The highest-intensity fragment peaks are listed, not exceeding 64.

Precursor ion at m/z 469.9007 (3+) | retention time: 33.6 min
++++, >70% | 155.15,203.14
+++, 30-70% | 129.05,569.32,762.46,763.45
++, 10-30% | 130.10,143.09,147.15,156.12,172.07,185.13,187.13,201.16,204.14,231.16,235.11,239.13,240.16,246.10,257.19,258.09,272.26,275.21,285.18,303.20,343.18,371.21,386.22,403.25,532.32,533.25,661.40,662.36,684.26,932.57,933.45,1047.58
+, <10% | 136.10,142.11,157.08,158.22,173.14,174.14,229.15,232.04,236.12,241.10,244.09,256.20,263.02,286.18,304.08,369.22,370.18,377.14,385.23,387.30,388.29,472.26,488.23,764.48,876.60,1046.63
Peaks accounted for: y1 147.15; y2 275.21; y3 403.25; y4 532.32; y5 661.40; y6 762.46; y8 932.57; y9 1046.63; b2 231.16; b5 533.25; b8 876.60; y1-H2O 129.05; y2-H2O 257.19; y3-H2O 385.23; a2 203.14
Top candidate: VMMNGITEEQKK - 99%
PTMs: none | Theoretical neutral mass: 1406.6898 Da | Bonds covered: 10 of 11 | Protein match: Small ribosomal subunit protein uS2 (AB1Y20_013968, A0AB34IFM7) | Measured neutral mass: 1406.680 Da

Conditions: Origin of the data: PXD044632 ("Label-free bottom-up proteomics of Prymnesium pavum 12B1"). Sample species: Prymnesium parvum. Conditions of this sample: strain: 12B1; material: lyophilized cell pellet; extract: tryptic peptides (urea/SDS lysate). Proteins were digested with trypsin. How were the spectra acquired? On Orbitrap Fusion, using HCD. Low-resolution MS/MS; allow 0.5 m/z on fragment masses.